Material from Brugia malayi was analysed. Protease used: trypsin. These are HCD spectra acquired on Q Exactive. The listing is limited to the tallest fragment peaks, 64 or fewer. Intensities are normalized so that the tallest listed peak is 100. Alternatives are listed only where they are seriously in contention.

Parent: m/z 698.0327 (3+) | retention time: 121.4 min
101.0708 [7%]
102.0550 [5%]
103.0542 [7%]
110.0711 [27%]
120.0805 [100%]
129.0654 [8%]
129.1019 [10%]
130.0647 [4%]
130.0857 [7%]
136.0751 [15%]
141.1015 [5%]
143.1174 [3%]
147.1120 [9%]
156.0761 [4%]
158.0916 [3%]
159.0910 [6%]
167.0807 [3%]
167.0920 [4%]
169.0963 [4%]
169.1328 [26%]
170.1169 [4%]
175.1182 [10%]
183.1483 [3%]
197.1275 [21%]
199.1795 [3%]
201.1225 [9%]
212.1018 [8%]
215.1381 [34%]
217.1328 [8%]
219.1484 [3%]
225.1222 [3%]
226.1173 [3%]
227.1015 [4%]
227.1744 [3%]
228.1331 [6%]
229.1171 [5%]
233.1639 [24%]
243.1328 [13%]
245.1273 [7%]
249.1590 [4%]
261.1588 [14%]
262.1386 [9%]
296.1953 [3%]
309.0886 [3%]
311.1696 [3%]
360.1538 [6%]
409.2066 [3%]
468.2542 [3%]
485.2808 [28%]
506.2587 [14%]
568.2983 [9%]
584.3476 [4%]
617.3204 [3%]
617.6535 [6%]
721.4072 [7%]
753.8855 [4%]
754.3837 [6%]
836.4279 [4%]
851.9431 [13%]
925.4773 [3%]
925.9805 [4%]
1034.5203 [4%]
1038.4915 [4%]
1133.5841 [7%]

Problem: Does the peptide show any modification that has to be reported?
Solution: Nope.

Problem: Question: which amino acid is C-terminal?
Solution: R (arginine).

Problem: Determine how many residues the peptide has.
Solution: Peptide length = 18 residues.

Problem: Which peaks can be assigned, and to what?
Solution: 175.12 = y1; 485.28 = y4; 584.35 = y5; 721.41 = y6; 836.43 = y7; 1038.49 = y9; 753.89 = y13²⁺; 851.94 = y15²⁺; 568.30 = y15³⁺; 925.48 = y16²⁺; 617.32 = y16³⁺; 243.13 = b2; 158.09 = y1-NH3; 468.25 = y4-NH3; 225.12 = b2-H2O; 102.06 = a1; 215.14 = a2; 169.13 = internal PV-CO; 197.13 = internal PV; 201.12 = internal LS; 212.10 = internal PN; 217.13 = internal FP-CO; 228.13 = internal VQ; 233.16 = internal IF-CO; 245.13 = internal FP; 261.16 = internal IF; 296.20 = internal PVV; 311.17 = internal VPN; 101.07 = immonium Q; 110.07 = immonium H; 120.08 = immonium F; 617.65 = y16³⁺+i; 754.38 = y13²⁺+i; 925.98 = y16²⁺+i

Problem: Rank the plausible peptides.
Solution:
* EIFPVVQQLSDDHVPNVR (99%)